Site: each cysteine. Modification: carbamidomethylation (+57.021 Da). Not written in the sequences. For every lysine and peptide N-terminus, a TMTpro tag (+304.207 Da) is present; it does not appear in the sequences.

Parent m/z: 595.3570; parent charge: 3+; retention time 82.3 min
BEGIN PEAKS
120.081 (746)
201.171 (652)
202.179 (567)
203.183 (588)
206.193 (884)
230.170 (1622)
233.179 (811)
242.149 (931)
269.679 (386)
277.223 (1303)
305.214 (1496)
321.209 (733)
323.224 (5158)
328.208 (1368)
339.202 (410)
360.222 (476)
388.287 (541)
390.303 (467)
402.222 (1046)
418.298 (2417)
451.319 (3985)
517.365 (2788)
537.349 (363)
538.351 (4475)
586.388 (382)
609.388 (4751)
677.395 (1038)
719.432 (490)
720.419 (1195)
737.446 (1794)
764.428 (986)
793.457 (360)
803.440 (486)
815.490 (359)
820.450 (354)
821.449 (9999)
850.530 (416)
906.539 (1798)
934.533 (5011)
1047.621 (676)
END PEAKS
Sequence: LVCSGLLQASK
Confidence: 0.99
Monoisotopic mass: 1783.0523 Da; Precursor mass error: -1.7 ppm; Cleavages seen: 10 of 10; From protein: Prenylcysteine oxidase 1 (PCYOX1, Q9UHG3); Residues: 256-266; Organism: Homo sapiens
Matched peaks:
451.319 y1
538.351 y2
269.679 y2++
609.388 y3
737.446 y4
850.530 y5
418.298 b1
517.365 b2
677.395 b3
764.428 b4
821.449 b5
934.533 b6
1047.621 b7
719.432 y4-H2O
720.419 y4-NH3
360.222 y4-H2O++
803.440 b5-H2O
390.303 a1
793.457 a5
906.539 a6
242.149 int(LQ)
305.214 whole tag

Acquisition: Origin (species): Homo sapiens. The digest was prepared with trypsin. Mass spectrometer: Orbitrap Exploris 480. Fragmentation method: HCD.